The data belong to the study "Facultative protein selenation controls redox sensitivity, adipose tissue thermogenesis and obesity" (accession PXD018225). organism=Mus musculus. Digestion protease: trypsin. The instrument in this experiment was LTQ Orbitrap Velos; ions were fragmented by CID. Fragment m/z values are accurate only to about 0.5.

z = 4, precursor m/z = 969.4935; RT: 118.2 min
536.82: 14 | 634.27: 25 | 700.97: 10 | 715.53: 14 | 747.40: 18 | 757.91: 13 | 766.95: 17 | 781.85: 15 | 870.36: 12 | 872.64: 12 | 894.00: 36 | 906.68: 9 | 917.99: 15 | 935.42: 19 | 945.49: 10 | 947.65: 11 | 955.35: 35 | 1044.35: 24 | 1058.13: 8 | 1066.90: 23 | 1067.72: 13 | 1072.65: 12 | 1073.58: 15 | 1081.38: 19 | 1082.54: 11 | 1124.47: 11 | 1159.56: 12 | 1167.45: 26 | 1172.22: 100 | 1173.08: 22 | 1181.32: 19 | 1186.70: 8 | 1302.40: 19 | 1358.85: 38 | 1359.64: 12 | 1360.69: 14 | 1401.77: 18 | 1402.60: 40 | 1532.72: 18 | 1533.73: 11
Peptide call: (+229.16)-DIYYNNMEEIC(+125.05)GGEK(+229.16)PYLSPDILEEK(+229.16) (fairly confident, 90%)
Elemental formula: C165[13C]12H271N34[15N]3O55S2
Theoretical neutral mass: 3873.9301 Da
Precursor error: +3.8 ppm
Bond coverage: 9 of 25
From protein: Atlastin-3 (Atl3, Q91YH5)
Residues: 361-386
Taxon: Mus musculus
Precursor neutral mass: 3873.945 Da
Residues whose order the peaks leave open: D1-N6, M7-I10, G12-E14, P16-L18, P20-I22, E24-K26
Fragment assignments:
1172.22: b15^2+
1402.60: b19^2+
1358.85: b18^2+
955.35: y20^3+
634.27: y3
1066.90: y15^2+
1181.32: y16^2+
1302.40: y18^2+ or b17^2+
1532.72: y11
747.40: y4
766.95: y11^2+
536.82: y7^2+
870.36: a5
1072.65: y7
1159.56: y8
1533.73: y11 iso1
945.49: y12^2+
1058.13: y15-H2O^2+